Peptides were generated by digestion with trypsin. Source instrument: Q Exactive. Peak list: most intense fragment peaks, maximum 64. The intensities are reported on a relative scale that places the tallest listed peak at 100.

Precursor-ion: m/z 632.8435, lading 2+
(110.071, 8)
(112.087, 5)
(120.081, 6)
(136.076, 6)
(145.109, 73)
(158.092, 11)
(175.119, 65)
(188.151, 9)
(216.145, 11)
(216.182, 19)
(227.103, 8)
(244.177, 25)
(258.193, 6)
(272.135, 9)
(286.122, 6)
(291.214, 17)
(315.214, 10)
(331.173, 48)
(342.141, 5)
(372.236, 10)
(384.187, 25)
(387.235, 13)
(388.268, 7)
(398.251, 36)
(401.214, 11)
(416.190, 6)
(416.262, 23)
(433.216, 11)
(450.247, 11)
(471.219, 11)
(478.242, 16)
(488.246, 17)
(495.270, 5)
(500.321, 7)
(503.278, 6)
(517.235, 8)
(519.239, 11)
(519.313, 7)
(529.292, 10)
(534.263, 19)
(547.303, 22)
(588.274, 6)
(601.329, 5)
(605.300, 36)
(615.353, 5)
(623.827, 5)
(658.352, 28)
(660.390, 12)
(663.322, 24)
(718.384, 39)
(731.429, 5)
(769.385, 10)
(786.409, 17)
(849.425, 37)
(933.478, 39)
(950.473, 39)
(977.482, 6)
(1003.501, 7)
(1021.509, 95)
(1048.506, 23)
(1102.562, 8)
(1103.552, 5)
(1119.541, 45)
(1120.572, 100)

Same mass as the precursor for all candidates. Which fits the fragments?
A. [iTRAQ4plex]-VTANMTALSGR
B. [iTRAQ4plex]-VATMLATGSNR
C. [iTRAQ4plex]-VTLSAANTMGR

(B)
Matched b and y ions stand at 5 for A, 14 for B and 3 for C.

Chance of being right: 99%
What each peak is:
y10	1021.509
cleaved tag	145.109
y1	175.119
y9	950.473
y7	718.384
y8	849.425
y6	605.300
b3-H2O	398.251
b1	244.177
b3	416.262
b4	547.303
y5	534.263
a1	216.182
b5	660.390
y1-NH3	158.092
y4	433.216
b2	315.214
b4-H2O	529.292
y2-NH3	272.135
y5-NH3	517.235
y10-H2O	1003.501
a3	388.268
y6-NH3	588.274
y4-NH3	416.190
b6	731.429
immonium R-NH3	112.087